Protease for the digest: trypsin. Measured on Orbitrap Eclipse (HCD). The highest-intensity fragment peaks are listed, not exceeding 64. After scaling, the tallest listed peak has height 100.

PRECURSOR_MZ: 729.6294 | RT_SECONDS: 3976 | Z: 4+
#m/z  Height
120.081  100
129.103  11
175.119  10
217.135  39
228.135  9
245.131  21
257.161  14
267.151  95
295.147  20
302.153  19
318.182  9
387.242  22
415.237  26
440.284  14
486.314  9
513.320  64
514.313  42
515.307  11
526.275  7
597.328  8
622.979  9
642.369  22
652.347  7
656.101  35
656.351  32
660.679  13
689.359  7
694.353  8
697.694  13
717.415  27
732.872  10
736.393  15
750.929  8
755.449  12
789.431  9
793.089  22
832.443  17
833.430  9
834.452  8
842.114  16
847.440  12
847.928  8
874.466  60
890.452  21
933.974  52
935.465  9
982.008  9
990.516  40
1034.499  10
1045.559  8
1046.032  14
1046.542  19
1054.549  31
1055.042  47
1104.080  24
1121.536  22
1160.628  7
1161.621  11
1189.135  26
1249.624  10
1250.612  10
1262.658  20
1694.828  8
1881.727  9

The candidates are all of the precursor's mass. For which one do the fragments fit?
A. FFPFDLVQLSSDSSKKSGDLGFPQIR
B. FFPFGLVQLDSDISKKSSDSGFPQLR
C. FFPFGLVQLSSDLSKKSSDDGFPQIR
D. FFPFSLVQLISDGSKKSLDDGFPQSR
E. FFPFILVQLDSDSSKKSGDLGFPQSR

FFPFGLVQLSSDLSKKSSDDGFPQIR, listed as C. b and y ions that find a matching peak: 11 for A, 20 for B, 27 for C, 12 for D and 8 for E.

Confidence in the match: confident
Peak labels:
Imm-F	120.081
y1	175.119
internal FP-CO	217.135
internal VQ	228.135
internal FP	245.131
y4^2	257.161
a2	267.151
b2	295.147
internal PFG	302.153
internal FGL	318.182
internal PFGL	415.237
y4	513.320
y17^3	622.979
internal PFGLVQ	642.369
y24^4	656.101
y24^4+i	656.351
y18^3	660.679
y12^2	689.359
y6	717.415
y13^2	732.872
y20^3	736.393
y14^2	789.431
y22^3	793.089
y7	832.443
y23^3	842.114
y24^3	874.466
y16^2	890.452
y17^2	933.974
y18-NH3^2	982.008
y18^2	990.516
y9	1034.499
y19-H2O^2	1045.559
y19-NH3^2	1046.032
y19-NH3^2+i	1046.542
y19^2	1054.549
y19^2+i	1055.042
y20^2	1104.080
y10	1121.536
y21^2	1160.628
y22^2	1189.135
y11	1249.624
b23^2	1250.612
y23^2	1262.658